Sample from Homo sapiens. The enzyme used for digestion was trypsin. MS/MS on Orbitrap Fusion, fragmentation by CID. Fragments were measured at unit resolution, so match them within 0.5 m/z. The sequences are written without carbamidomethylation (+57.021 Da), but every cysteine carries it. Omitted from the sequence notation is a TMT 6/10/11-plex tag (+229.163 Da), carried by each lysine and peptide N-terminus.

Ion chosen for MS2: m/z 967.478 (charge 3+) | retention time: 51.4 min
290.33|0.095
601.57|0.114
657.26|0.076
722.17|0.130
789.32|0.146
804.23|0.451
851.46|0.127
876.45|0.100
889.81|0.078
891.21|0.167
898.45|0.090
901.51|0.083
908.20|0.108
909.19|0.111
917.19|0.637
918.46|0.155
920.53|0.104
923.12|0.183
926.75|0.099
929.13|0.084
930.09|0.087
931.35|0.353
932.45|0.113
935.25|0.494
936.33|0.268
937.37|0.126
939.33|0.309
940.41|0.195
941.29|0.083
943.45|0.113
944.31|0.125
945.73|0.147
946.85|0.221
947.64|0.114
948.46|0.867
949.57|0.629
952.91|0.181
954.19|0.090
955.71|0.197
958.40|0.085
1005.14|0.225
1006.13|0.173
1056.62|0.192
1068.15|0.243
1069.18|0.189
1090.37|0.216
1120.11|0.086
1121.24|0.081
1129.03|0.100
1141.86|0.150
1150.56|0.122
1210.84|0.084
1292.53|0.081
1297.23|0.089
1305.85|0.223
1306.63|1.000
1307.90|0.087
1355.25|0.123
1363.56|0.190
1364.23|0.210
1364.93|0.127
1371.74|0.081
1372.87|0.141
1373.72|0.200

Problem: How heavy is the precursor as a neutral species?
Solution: In daltons, 2899.412, from (m/z − 1.00728) × 3.

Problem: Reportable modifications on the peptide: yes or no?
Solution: No.

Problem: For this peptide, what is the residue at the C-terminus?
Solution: Arginine, R.

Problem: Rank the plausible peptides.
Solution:
1) SYLEGSSDNQLKDSESTPVDDR	0.99

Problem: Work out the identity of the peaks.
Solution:
| m/z | ion |
|---|---|
| 290.33 | y2 |
| 789.32 | y7 |
| 891.21 | b12^2 |
| 917.19 | y14^2 |
| 918.46 | y8 |
| 948.46 | b13^2 |
| 1056.62 | b15^2 |
| 1090.37 | y18^2 |
| 1150.56 | b17^2 |
| 1292.53 | y21^2 or b10-18 |
| 1297.23 | b20-18^2 |
| 1306.63 | b20^2 |
| 1363.56 | b21^2 |

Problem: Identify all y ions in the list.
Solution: y2, y7, y8, y14 and y18.